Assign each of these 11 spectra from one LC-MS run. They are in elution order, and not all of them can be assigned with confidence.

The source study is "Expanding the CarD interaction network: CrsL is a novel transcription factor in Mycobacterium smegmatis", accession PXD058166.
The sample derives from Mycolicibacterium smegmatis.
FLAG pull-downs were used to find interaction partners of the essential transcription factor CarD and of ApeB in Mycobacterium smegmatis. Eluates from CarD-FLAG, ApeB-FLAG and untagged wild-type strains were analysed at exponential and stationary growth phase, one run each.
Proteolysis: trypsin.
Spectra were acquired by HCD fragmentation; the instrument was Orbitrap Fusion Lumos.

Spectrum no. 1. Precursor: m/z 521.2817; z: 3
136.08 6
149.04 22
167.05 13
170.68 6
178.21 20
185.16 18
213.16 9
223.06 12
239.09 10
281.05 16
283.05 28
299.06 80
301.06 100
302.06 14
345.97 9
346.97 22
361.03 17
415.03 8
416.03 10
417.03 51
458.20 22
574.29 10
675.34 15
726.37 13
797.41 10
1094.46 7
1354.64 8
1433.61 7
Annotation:
  185.16 a2
  213.16 b2
  574.29 y10²⁺
  675.34 y12²⁺
  726.37 y6
  797.41 y7
Ranked matches: {"LVTTVNHAFTTTTR": "probable, 90%"}
Matched intensity: 13%
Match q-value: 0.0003
Protein: Cytochrome P450 CYP136 (cyp136, I7F7B7)
Order not fixed by the main ion series: L1-V2, V5-H7, F9-R14

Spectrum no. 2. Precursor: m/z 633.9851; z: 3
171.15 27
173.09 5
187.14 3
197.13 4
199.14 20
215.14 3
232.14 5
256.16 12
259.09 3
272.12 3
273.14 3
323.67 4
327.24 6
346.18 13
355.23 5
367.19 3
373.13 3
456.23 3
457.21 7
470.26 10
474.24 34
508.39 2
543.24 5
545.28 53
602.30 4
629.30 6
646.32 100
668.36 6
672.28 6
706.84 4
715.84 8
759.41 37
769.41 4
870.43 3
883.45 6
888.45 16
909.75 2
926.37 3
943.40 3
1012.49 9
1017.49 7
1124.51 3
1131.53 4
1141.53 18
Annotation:
  171.15 a2
  173.09 internal TA
  187.14 internal IT-CO
  197.13 internal IT-H2O
  199.14 b2
  215.14 internal IT
  232.14 y2
  256.16 b3
  259.09 internal EE
  272.12 internal GVD
  273.14 y5²⁺
  323.67 y6²⁺
  327.24 a4
  346.18 y3
  355.23 b4
  373.13 internal NEE
  456.23 y4-H2O
  457.21 y4-NH3
  470.26 b5
  474.24 y4
  543.24 internal PTTNE
  545.28 y5
  629.30 y6-NH3
  646.32 y6
  668.36 b7
  672.28 internal PTTNEE
  706.84 y13-H2O²⁺
  715.84 y13²⁺
  759.41 y7
  769.41 b8
  870.43 y8-H2O
  883.45 b9
  888.45 y8
  1012.49 b10
  1017.49 y9
  1124.51 b11-NH3
  1131.53 y10
  1141.53 b11
Ranked matches: {"VVGVDPTTNEEITAQNGR": "confident, 99%"}
Matched intensity: 96%
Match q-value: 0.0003
Protein: DNA topoisomerase 1 (topA, A0R5D9)
Order not fixed by the main ion series: P6-T7, G17-R18

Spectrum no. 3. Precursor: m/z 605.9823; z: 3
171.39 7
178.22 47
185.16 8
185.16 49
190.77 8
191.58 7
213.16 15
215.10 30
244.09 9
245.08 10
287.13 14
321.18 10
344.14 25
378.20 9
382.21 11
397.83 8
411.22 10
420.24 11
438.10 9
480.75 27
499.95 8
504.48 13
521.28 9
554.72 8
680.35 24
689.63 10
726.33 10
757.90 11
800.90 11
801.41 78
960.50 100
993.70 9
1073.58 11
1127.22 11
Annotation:
  215.10 b2
  245.08 internal DE
  287.13 internal ANT
  344.14 b3
  378.20 y4
  480.75 y9²⁺
  680.35 y13²⁺
  726.33 b7-NH3
  801.41 y15²⁺
  960.50 y9
  1073.58 y10
Ranked matches: {"VDEIANTLPEDIKSSGK": "probable, 90%"}
Matched intensity: 53%
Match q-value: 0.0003
Protein: ABC-type amino acid transport system, secreted component (MSMEG_3235, A0QXB0)
Order not fixed by the main ion series: V1-D2, A5-T7, P9-K13, S14-K17

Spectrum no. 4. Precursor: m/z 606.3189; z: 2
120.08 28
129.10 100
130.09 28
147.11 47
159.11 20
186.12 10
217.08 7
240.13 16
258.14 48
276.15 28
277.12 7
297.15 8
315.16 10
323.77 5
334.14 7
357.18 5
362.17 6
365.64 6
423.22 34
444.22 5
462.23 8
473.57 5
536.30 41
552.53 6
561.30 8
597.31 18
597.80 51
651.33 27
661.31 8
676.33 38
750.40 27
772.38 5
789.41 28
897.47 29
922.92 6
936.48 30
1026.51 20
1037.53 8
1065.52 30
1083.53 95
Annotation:
  120.08 imm. F
  129.10 y1-H2O
  130.09 y1-NH3
  147.11 y1
  186.12 b2
  258.14 y2-H2O
  276.15 y2
  277.12 internal EF
  297.15 b3-H2O
  315.16 b3
  334.14 internal GEF
  362.17 internal FVD
  423.22 y3
  444.22 b4-H2O
  462.23 b4
  536.30 y4
  561.30 b5
  597.31 p-H2O²⁺
  597.80 p-NH3²⁺
  651.33 y5
  676.33 b6
  750.40 y6
  772.38 b7-NH3
  789.41 b7
  897.47 y7
  936.48 b8
  1026.51 y8
  1037.53 a9
  1065.52 b9
  1083.53 y9
Ranked matches: {"KGEFVDLFEK": "confident, 99%"}
Matched intensity: 91%
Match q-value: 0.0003
Protein: UvrABC system protein A (uvrA, A0QYW4)
Order not fixed by the main ion series: none

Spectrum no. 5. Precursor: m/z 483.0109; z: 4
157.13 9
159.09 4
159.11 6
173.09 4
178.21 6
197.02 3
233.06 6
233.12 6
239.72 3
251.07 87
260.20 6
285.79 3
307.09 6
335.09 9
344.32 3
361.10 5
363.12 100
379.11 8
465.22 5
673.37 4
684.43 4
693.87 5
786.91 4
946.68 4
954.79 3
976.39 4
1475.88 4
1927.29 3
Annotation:
  157.13 a2
  159.09 imm. W
  260.20 y2
  684.43 y6
  693.87 y12²⁺
  786.91 y13²⁺
Ranked matches: {"AITAWAEEHHVPLVDLK": "probable, 90%"}
Matched intensity: 10%
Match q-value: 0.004
Protein: Diglucosylglycerate octanoyltransferase (octT, A0R109)
Order not fixed by the main ion series: A1-A4, A6-V11, P12-D15, L16-K17

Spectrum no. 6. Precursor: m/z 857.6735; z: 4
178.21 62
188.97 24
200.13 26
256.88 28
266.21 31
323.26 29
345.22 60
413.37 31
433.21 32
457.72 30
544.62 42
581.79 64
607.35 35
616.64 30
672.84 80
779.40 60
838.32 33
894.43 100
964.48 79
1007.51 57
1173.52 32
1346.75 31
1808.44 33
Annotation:
  345.22 y3
  433.21 b7²⁺
  581.79 b10²⁺
  607.35 y5
  672.84 b12-H2O²⁺
  779.40 y7
  894.43 y8
  964.48 b8
  1007.51 y9
Ranked matches: {"HLIRDDDVPTVTVTSDTPVAC(+57.02)QIDGDYVGLR": "probable, 90%"}
Matched intensity: 55%
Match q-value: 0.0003
Protein: Diacylglycerol kinase catalytic region (MSMEI_1879, I7G5B6)
Order not fixed by the main ion series: H1-D7, P9-T10, V11-Q22, G25-D26, Y27-V28, G29-R31

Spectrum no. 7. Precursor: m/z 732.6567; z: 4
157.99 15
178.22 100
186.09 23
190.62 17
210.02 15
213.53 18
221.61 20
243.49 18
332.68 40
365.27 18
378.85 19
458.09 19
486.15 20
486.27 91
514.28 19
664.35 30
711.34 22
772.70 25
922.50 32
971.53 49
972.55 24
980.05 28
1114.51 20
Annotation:
  332.68 y6²⁺
  486.27 y9²⁺
  664.35 y6
  922.50 b19²⁺
  971.53 y9
Ranked matches: {"LAEVAGELIDKLHTGGPAALPPLPHSAPR": "possible, 60%"}

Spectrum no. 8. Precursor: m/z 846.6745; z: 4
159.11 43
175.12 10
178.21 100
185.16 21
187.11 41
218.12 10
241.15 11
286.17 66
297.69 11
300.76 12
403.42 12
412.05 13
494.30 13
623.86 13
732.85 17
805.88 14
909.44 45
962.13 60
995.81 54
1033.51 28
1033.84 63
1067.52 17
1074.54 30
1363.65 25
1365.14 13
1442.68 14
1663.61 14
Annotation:
  159.11 a2
  175.12 y1
  187.11 b2
  286.17 b3
  909.44 y22³⁺
  962.13 y24³⁺
  995.81 y25³⁺
  1033.51 y26³⁺
  1033.84 y26³⁺ 13C
  1074.54 y9
  1363.65 y22²⁺
  1442.68 y24²⁺
Ranked matches: {"SVVITGTPEQLSRFELYC(+57.02)TQIAEKEEAER": "probable, 90%"}
Matched intensity: 62%
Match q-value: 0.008
Protein: Fatty acid synthase (MSMEI_4637, I7GCU8)
Order not fixed by the main ion series: S1-V2, G6-T7, P8-Q20, I21-E28

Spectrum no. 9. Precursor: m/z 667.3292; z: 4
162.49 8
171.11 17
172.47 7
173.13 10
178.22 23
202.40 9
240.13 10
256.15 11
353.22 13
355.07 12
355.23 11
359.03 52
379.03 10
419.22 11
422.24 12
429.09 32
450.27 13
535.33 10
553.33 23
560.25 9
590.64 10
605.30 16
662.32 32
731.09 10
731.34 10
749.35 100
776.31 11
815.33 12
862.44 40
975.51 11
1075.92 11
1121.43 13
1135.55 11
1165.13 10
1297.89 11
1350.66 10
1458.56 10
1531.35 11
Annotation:
  171.11 b2
  240.13 b3-H2O
  353.22 b4-H2O
  419.22 y4
  553.33 b6-H2O
  605.30 y5
  662.32 y6
  731.34 y7-H2O
  749.35 y7
  862.44 y8
  975.51 y9
  1135.55 y10
Ranked matches: {"VASISLPTSC(+57.02)ASAGTQC(+57.02)LISGWGNTK": "probable, 90%"}
Matched intensity: 46%
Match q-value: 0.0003
Protein: Serine protease 1 (PRSS1, P00760)
Order not fixed by the main ion series: V1-A2, S3-Q16, G23-K26

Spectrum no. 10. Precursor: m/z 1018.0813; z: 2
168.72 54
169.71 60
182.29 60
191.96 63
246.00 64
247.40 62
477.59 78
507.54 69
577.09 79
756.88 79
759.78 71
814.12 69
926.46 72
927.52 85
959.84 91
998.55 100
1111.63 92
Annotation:
  927.52 y9
  998.55 y10
  1111.63 y11
Ranked matches: {"IGQQADLVVIAPATADLLAR": "possible, 60%"}

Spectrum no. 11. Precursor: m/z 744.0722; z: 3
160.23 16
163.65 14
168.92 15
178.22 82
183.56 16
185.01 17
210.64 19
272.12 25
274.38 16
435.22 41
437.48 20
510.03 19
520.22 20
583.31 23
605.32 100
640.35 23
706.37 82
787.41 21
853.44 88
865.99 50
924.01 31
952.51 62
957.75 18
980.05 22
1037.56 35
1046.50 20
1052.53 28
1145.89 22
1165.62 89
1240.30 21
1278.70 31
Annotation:
  272.12 b3
  435.22 y5
  583.31 b11²⁺
  605.32 y7
  706.37 y8
  853.44 y9
  865.99 y17²⁺
  952.51 y10
  980.05 y19²⁺
  1037.56 y20²⁺
  1052.53 b10
  1165.62 b11
  1278.70 b12
Ranked matches: {"GVDLDLPRDALIVFTGLSGSGK": "probable, 90%"}
Matched intensity: 62%
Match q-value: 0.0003
Protein: UvrABC system protein A (uvrA, A0QYW4)
Order not fixed by the main ion series: G1-V2, L4-D5, L6-A10, G16-L17, S18-K22